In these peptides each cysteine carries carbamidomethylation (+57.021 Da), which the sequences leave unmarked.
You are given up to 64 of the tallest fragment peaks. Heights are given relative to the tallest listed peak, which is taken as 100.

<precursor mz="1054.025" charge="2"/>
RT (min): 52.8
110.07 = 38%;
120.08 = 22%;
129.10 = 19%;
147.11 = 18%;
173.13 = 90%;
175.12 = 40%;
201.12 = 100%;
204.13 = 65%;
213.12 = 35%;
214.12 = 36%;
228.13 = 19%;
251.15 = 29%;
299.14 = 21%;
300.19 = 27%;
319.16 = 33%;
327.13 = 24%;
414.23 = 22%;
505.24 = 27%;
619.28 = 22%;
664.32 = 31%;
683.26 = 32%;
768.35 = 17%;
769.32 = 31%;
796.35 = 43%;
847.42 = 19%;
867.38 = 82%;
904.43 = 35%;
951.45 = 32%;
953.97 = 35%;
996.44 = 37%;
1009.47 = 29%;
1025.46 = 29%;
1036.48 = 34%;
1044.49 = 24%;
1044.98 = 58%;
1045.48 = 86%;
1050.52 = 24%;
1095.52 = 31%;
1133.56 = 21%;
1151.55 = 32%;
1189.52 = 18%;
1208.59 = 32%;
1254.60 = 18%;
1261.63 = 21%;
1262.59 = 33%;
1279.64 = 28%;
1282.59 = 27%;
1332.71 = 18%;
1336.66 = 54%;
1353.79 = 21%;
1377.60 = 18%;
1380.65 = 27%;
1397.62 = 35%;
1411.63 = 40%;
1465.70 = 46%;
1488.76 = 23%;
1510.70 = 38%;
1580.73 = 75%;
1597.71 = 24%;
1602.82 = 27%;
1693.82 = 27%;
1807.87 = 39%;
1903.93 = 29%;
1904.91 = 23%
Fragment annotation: none made
Matches: no peptide assigned
Neutral mass: 2106.035 Da

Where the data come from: Species of origin: Bos taurus. The sample: strain: Holstein; material: rumen epithelium. The sample was digested using trypsin. Data were collected with HCD fragmentation on Q Exactive HF.